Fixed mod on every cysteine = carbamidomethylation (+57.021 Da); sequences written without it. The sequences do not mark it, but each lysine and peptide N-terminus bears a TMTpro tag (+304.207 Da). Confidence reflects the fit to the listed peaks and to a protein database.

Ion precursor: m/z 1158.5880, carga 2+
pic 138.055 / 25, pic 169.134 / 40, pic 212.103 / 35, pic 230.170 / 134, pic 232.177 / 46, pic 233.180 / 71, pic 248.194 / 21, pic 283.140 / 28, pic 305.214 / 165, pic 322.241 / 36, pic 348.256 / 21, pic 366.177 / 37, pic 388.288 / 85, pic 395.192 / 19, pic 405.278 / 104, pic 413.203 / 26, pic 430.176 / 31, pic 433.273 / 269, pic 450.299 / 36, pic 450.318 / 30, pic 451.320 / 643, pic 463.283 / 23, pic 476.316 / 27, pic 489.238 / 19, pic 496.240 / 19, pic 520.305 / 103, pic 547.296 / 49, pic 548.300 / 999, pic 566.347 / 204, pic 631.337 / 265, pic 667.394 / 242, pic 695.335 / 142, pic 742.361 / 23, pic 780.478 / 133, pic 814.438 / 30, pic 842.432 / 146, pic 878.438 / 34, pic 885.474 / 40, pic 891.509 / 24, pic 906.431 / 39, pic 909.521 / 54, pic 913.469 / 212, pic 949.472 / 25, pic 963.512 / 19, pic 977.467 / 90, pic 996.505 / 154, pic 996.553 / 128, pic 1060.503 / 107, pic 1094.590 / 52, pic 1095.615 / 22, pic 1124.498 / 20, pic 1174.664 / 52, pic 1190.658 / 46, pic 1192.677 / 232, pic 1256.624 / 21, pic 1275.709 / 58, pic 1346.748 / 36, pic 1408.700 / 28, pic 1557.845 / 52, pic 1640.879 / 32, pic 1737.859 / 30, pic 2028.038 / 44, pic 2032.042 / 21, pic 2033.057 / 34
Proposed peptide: QDM[Oxidation]PNAM[Oxidation]PVSELTDK
Probability: 99%
PTMs: oxidation on M3 and oxidation on M7
Chemical formula: C85[13C]14H164N20[15N]4O34S2
Monoisotopic mass: 2315.1634 Da
Protein: ADP-ribosylation factor 5 (Arf5, P84083)
Protein's organism: Rattus norvegicus
Observed mass: 2315.161 Da
Fragment ions:
548.300 b2
451.320 y1
433.273 b1
631.337 b3-CH4SO
667.394 y3
1192.677 y8
913.469 b6-CH4SO
566.347 y2
305.214 intact tag
842.432 b5-CH4SO
695.335 b3
780.478 y4
996.553 y6
1060.503 b7-CH4SO
405.278 a1
520.305 a2
977.467 b6
1275.709 y9-CH4SO
909.521 y5
1557.845 y12-CH4SO
1174.664 y8-H2O
906.431 b5
1346.748 y10-CH4SO
212.103 int(PN)
878.438 a5
430.176 int(M[Oxidation]PNA)
283.140 int(PNA)
413.203 int(PVSE)
949.472 a6
891.509 y5-H2O
1095.615 y7
1256.624 b9-CH4SO
1124.498 b7

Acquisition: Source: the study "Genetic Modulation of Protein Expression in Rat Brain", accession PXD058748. The sample was prepared from Rattus norvegicus. Recorded for this sample: material: whole brain. Cleaved with trypsin. Recorded with HCD fragmentation (instrument: Orbitrap Fusion).